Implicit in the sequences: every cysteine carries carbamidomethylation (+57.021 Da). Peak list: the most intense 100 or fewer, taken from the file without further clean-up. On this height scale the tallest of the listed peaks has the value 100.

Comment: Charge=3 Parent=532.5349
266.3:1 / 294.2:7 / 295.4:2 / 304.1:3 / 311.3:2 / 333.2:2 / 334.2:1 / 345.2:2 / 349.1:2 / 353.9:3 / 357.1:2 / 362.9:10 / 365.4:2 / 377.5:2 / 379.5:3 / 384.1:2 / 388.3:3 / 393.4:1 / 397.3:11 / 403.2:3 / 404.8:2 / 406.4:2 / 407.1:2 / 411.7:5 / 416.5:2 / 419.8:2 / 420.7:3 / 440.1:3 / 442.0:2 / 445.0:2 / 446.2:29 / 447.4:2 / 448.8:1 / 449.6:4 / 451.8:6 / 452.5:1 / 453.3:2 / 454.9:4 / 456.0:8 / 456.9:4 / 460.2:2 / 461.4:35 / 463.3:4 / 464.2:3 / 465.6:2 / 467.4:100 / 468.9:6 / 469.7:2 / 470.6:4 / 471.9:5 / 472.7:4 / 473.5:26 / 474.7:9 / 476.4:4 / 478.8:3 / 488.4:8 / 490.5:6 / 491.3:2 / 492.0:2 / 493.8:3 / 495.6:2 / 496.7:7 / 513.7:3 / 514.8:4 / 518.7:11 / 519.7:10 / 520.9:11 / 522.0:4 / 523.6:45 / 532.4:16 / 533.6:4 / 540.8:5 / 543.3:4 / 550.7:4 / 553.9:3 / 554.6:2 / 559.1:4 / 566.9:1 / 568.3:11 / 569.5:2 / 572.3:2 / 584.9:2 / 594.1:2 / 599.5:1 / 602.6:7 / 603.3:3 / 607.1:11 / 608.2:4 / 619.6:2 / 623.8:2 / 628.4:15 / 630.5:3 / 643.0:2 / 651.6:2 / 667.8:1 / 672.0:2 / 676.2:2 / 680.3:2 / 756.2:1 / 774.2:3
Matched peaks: y5 = 607.1 | y6 +S(+79.97) = 774.2 | y7 2+ +H = 456.0 | b7-H3PO4 2+ = 446.2 | b9-H3PO4 2+ = 568.3 | b11 3+ or y11-H2O 3+ = 474.7
Peptide matches:
  RHSHS(+79.97)HS(+79.97)PM(+15.99)STR [0.90]
  RHS(+79.97)HSHS(+79.97)PM(+15.99)STR [0.05]
The doubt is over which residue is modified.
Modified residues: phosphorylation on S5, phosphorylation on S7 and oxidation on M9 | Precursor mass error: -2.0 ppm | Protein: Transformer-2 protein homolog beta (Tra2b, P62996) | Organism: Mus musculus | Precursor neutral mass: 1594.583 Da

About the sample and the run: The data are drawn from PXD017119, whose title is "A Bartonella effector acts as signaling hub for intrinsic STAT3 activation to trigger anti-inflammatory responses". Taxonomy: Mus musculus. Mouse dendritic-like JAWS II cells were induced to express GFP-fused Bartonella henselae effector BepD constructs. Phosphoproteomics was used to identify signaling changes, including STAT3 stimulation. Sample details: strain: JAWS II; extract: TiO2 phosphopeptide enrichment. Acquisition was done on LTQ Orbitrap Elite. Expect fragment mass errors of up to 0.5 m/z.